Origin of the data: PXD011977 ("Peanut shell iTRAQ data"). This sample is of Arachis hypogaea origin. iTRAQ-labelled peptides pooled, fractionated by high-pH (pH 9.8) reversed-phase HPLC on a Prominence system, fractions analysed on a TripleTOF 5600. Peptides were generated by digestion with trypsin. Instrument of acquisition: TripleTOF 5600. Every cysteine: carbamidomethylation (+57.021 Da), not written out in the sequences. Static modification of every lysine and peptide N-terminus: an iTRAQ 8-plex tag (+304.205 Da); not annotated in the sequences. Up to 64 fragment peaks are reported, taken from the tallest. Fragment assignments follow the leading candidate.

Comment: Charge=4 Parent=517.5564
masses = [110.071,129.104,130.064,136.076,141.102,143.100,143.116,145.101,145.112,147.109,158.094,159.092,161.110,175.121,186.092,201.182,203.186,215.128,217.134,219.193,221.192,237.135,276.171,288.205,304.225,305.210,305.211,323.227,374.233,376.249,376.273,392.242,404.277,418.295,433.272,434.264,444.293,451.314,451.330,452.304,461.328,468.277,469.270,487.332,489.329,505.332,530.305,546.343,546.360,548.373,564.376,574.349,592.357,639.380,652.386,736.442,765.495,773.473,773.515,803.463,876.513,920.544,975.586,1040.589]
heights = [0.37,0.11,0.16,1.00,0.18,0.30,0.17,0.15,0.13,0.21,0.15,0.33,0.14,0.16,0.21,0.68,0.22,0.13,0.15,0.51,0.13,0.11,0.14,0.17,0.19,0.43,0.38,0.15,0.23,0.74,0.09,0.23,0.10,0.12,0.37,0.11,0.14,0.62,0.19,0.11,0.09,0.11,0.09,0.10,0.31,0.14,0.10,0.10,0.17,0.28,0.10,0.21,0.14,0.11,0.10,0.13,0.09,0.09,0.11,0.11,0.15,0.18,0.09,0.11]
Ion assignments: {"y1": 451.314, "y4": 736.442, "b1": 392.242, "b2": 505.332, "b3": 592.357, "b6": 876.513, "b7": 975.586, "b3-H2O": 574.349, "a3": 564.376, "immonium W": 159.092, "whole tag": 305.211}
Putative peptide: SLSVGQVVWAPSTK
Probability: 0.99
Other contenders: none close
Mods: only the fixed ones | Elemental formula: C80[13C]14H155N23[15N]2O26 | Precursor error: -1.0 ppm | Share of listed intensity explained: 19% | Bonds covered: 7 of 13 | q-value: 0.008 | Protein: acylaminoacyl-peptidase (Ahy_B02g060597, A0A445AJ02) | Location: 238-251 | Organism: Arachis hypogaea | Order not fixed by the main ion series: V4-Q6, V8-A10, P11-T13